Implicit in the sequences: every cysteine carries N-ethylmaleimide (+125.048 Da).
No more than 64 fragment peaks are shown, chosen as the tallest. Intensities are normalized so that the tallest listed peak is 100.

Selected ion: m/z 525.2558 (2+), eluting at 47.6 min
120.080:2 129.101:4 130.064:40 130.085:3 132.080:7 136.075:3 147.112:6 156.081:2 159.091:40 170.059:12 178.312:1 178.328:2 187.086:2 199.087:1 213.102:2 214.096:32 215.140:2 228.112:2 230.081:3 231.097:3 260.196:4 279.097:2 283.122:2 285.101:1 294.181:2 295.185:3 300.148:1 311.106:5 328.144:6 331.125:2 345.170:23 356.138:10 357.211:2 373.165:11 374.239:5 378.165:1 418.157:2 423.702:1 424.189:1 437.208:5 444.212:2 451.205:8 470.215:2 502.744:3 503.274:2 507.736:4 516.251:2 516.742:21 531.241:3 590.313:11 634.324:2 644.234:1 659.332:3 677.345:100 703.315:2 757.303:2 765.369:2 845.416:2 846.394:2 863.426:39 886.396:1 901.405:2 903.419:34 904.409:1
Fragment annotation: y1 +K at 147.112, y2 +L at 260.196, y3 +N at 374.239, y5 +SE at 590.313, y6 +S at 677.345, y7 +W at 863.426, b2 +WW at 373.165, y1-18 at 129.101, y1-17 at 130.085, y3-17 at 357.211, y6-18 at 659.332, y7-18 at 845.416, y7-17 at 846.394, y7-17^2 at 423.702, a2 at 345.170, p-18^2 at 516.251, p-17^2 at 516.742, SEN internal at 331.125, SSEN internal at 418.157, imm W at 159.091
Proposed sequence: WWSSENLK, probability 99%
Precursor mass error: -0.7 ppm

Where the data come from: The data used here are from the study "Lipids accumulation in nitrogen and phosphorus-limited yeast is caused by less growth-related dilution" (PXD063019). The study's record names Yarrowia lipolytica and Rhodotorula toruloides. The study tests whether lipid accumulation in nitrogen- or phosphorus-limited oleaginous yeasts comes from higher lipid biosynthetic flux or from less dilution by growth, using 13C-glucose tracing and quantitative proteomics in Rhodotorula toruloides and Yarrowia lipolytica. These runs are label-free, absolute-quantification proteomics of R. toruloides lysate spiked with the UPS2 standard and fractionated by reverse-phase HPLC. Proteins were digested with trypsin. Precursors were fragmented using HCD.